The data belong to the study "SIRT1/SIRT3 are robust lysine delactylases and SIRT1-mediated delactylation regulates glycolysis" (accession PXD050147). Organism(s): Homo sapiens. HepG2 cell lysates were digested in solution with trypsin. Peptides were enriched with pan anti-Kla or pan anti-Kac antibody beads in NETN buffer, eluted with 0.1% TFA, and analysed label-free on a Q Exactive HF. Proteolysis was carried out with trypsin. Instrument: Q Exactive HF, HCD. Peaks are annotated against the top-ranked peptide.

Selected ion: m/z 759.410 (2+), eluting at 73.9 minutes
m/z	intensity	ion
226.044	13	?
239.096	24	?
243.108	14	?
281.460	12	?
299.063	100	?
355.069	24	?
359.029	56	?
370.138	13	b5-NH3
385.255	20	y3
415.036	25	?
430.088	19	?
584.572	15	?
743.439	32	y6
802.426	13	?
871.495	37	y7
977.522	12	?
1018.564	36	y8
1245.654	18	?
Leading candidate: NGTGGLFQGK[Lactyl]TPLR
Estimated confidence: 0.40
Alternatives: something else, probability 0.60
Neutral mass: 1516.805 Da